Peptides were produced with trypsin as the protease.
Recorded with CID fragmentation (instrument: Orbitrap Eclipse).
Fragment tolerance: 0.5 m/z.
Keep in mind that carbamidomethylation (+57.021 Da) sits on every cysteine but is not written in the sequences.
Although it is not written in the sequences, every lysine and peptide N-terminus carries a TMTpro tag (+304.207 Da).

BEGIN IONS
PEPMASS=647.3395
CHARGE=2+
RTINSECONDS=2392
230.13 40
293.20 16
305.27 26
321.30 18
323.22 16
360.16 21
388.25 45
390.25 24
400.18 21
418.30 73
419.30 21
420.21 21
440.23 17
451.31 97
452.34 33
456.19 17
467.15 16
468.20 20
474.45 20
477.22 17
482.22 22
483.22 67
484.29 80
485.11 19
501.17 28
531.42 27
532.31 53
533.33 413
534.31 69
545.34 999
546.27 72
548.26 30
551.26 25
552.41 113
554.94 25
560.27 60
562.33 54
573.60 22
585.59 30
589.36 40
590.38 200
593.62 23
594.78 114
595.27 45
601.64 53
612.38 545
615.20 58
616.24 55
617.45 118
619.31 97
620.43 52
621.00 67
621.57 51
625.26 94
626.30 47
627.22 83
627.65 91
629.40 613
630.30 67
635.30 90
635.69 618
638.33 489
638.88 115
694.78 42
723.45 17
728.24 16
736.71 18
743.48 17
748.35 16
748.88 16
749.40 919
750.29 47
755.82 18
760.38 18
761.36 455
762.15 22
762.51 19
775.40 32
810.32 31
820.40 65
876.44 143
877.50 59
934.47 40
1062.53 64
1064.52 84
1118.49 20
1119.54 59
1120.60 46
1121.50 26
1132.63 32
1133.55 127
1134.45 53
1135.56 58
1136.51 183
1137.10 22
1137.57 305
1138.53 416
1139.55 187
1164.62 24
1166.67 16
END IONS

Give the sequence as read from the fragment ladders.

The neutral mass calculated from the precursor m/z 647.3395 and charge 2+ is 1292.664 Da.

The y ions, taken from the C-terminus, build up from water plus a proton (19.018):
y(n) 360.16: +341.14 = an unresolved gap
y(n) 545.34: +185.18 = maybe A + N, or G + Q; order not shown
y(n) 761.36: +216.02 = maybe D + T, or E + S; order not shown
y(n) 876.44: +115.08 = D
Step from the final y ion to the whole peptide (MH+): 417.23 = L/I with the terminal +304.21

b ladder as read from the N-terminus, with a proton (1.007) as the base:
b1 418.30: +417.29 = L/I with the terminal +304.21
b2 533.33: +115.03 = D
b4 749.40: +216.07 = maybe D + T, or E + S; order not shown
b5 820.40: +71.00 = A
b6 877.50: +57.10 = G
b7 934.47: +56.97 = G
b8 1062.53: +128.06 = Q
b9 1119.54: +57.01 = G
Subtract the last b ion from the whole peptide (MH+, less water): 156.12 = R

Sequence with mass gaps: LD<gap 216.07>AGGQGR. I and L are not distinguished.

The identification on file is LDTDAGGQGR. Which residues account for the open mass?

The gap of 216.07 is TD, calculated 216.075.
Peptide mass: 1292.665 Da (calculated).

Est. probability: 0.99
Assigned peaks: 360.16 [y3], 390.25 [a1], 400.18 [y4-NH3], 418.30 [b1], 419.30 [b1 isotope], 533.33 [b2], 534.31 [b2 isotope], 545.34 [y6], 546.27 [y6 isotope], 638.33 [precursor-H2O++], 749.40 [b4], 750.29 [b4 isotope], 761.36 [y8], 820.40 [b5], 876.44 [y9], 877.50 [b6], 934.47 [b7], 1062.53 [b8], 1119.54 [b9], 1120.60 [b9 isotope]